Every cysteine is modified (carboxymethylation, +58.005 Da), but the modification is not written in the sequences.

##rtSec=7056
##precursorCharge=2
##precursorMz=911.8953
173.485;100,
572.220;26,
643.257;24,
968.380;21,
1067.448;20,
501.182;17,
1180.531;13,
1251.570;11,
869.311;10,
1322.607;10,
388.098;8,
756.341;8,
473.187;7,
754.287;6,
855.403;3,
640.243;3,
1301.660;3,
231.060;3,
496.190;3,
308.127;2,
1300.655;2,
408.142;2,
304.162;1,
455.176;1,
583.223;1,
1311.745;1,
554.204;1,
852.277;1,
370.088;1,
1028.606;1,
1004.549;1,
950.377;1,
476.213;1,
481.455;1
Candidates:
1. [Acetyl]-DDDIAALVVDNGSGMCK (almost certain)
PTMs: acetylation on the N-terminus
Formula: C73H119N19O31S2
Matched intensity: 64%
Bonds covered: 12 of 16
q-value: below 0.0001
Precursor neutral mass: 1821.776 Da
Order taken from the database: D1-D3, G14-M15, C16-K17
Fragment annotation: 231.060 (int DD), 308.127 (y2), 370.088 (b3-18), 388.098 (b3), 473.187 (a4), 496.190 (y4), 501.182 (b4), 554.204 (b5-18), 572.220 (b5), 583.223 (y5), 640.243 (y6), 643.257 (b6), 754.287 (y7), 756.341 (b7), 852.277 (y8-17), 855.403 (b8), 869.311 (y8), 950.377 (y9-18), 968.380 (y9), 1067.448 (y10), 1180.531 (y11), 1251.570 (y12), 1322.607 (y13)

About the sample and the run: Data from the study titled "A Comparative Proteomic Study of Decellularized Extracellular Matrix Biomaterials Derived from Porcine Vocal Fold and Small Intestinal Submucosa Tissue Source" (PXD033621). Derived from Sus scrofa. Experimental condition: material: vocal fold; treatment: decellularized. Peptides were generated by digestion with trypsin. The mass spectrometer used for acquisition was Orbitrap Fusion.